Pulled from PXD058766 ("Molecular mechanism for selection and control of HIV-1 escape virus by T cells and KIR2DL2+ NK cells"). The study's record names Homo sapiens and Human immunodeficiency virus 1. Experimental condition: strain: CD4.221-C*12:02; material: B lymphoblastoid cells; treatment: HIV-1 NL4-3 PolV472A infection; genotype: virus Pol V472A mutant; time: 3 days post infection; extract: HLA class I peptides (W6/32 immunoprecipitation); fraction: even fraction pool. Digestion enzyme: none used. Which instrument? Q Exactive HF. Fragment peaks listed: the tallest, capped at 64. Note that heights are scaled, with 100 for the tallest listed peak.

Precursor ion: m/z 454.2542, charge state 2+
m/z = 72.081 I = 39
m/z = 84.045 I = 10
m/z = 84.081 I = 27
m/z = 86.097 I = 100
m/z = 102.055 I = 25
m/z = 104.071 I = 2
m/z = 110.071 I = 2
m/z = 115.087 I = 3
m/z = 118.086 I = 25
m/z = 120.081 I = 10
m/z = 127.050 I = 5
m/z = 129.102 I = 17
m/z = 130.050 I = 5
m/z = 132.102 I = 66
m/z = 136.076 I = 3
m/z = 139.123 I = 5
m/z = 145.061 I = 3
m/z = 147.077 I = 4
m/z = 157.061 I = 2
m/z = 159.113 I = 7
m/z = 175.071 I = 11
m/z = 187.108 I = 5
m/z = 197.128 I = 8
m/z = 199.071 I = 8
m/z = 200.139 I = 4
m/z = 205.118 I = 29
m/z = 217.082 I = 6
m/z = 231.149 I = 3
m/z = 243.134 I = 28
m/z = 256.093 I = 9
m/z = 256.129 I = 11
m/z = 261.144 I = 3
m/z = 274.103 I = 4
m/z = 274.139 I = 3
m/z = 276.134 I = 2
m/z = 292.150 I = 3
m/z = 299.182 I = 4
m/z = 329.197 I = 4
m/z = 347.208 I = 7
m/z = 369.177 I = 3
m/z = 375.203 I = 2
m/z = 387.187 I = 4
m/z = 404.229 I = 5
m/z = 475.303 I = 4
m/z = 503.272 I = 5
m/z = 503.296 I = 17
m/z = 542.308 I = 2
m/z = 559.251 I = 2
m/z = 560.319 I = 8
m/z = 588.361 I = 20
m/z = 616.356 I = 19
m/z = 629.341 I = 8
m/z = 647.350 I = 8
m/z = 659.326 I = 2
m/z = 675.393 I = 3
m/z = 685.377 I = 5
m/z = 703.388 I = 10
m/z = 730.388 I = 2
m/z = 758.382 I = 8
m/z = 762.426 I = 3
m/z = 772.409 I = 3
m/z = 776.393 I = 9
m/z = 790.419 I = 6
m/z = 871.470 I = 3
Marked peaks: y1 +V (118.086), y2 +S (205.118), y3 +S (292.150), b3 +AAR (299.182), b5 +FG (503.272), b6 +I (616.356), b7 +S (703.388), b8 +S (790.419), y2-H2O (187.108), y3-H2O (274.139), b5-H2O++ (243.134), b7-H2O (685.377), b8-H2O (772.409), a2 (115.087), a6 (588.361), a7 (675.393), a8 (762.426), internal SS-CO (147.077), internal SS-H2O (157.061), internal SS (175.071), V immonium (72.081), L/I immonium (86.097), F immonium (120.081)
Possible peptides: {"AARFGISSV": "confident"}
Formula: C40H66N12O12; Precursor mass error: +1.7 ppm; Share of listed intensity explained: 51%; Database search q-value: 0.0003
Looks chimeric with: KAFGVGSEL/2 at m/z 454.25, with y1 (132.102), b2 (200.139), y2 (261.144), b3 (347.208), b4 (404.229), b5 (503.296), b6 (560.319), b7 (647.350), b8 (776.393)